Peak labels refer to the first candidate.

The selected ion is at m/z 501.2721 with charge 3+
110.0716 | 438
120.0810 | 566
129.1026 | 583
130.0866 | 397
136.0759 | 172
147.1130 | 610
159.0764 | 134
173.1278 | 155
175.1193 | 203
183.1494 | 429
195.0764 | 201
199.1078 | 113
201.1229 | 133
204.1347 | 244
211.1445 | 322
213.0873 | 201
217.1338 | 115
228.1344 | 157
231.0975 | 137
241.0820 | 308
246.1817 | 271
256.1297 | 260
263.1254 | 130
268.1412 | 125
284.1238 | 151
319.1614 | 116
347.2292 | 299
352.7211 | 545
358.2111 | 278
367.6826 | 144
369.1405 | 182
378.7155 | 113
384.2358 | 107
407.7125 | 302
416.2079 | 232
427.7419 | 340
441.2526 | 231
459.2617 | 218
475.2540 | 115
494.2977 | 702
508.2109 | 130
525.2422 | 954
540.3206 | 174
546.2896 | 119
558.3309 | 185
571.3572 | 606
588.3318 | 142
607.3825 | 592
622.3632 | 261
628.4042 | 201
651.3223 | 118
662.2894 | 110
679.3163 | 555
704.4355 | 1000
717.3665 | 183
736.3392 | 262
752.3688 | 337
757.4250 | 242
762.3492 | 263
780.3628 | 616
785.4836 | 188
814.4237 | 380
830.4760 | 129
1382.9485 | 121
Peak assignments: 120.0810 = immonium F | 129.1026 = y1-H2O | 130.0866 = y1-NH3 | 147.1130 = y1 | 159.0764 = internal-GT | 173.1278 = internal-TV-CO | 183.1494 = internal-PL-CO | 199.1078 = internal-TP | 201.1229 = internal-TV | 211.1445 = internal-PL | 231.0975 = a2 | 241.0820 = b2-H2O | 246.1817 = y2 | 256.1297 = internal-PGT | 263.1254 = b4-H2O²⁺ | 347.2292 = y3 | 352.7211 = y6²⁺ | 358.2111 = internal-PLF | 369.1405 = b3-H2O | 459.2617 = internal-TPLF | 494.2977 = y4 | 525.2422 = b4-H2O | 558.3309 = y10²⁺ | 607.3825 = y5 | 622.3632 = y11²⁺ | 679.3163 = b6-H2O | 704.4355 = y6 | 780.3628 = b7-H2O
Interpretation: EEQRPGTPLFTVK
Estimated confidence: 99%
Modifications: none | Theoretical neutral mass: 1500.7936 Da | Share of listed intensity explained: 60% | Backbone bonds with an ion: 8 of 12 | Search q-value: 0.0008 | Protein match: Elongation factor 2 (EFT1, P32324) | Position in protein: 757-769

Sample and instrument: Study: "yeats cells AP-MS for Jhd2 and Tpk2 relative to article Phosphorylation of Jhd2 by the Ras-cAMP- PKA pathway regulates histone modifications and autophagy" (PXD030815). Source species: Saccharomyces cerevisiae. Sample details: material: affinity-purified protein complexes from cell lysate; medium: YPD rich medium; time: grown to OD600 1.0; extract: anti-FLAG or IgG bead affinity purification, on-bead trypsin digest. Proteins were digested with trypsin. Recorded with HCD fragmentation (instrument: Q Exactive HF).